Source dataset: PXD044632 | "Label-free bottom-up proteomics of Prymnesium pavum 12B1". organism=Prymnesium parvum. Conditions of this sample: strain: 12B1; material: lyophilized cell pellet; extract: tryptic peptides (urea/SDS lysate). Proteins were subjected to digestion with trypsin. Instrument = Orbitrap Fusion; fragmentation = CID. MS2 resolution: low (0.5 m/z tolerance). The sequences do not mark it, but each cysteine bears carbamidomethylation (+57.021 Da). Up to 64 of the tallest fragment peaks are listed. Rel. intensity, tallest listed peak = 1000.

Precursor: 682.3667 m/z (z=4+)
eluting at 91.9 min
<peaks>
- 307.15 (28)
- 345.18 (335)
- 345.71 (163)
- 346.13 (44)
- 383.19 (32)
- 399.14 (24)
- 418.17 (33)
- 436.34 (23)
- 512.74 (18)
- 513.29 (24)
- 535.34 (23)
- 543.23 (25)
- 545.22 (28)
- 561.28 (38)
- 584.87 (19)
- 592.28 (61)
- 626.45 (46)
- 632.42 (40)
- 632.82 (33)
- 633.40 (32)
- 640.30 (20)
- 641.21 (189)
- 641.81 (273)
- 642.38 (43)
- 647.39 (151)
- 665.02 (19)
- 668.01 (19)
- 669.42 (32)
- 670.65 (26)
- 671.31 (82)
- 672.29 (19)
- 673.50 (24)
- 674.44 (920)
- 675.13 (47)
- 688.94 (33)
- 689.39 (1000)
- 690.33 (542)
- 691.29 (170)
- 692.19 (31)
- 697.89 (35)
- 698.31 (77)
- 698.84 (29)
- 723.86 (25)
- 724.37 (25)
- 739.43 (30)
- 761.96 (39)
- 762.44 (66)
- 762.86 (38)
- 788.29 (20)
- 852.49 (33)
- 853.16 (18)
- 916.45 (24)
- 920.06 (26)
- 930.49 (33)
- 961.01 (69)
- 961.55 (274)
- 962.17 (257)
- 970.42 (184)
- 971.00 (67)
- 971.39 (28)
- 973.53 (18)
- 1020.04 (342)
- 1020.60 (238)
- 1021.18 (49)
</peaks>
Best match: LRENGVLLEGSLLKPSMTVPGVECK, 0.99
Modified residues: only the fixed ones | Precursor error: -4.7 ppm | Cleavages seen: 14 of 24 | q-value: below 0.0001
Fragment annotation:
- y2, 307.15
- y6^2+, 345.18
- b3, 399.14
- y3-H2O, 418.17
- y3, 436.34
- b4, 513.29
- y4, 535.34
- y5, 592.28
- b12^2+, 641.81
- b18^3+, 647.39
- b6, 669.42
- y6-H2O, 671.31
- y6-H2O M+1, 672.29
- y6, 689.39
- y6 M+1, 690.33
- b13^2+, 697.89
- b14^2+, 761.96
- y7, 788.29
- y17^2+, 916.45
- b18^2+, 970.42
- b19^2+, 1020.04
- y9, 1020.60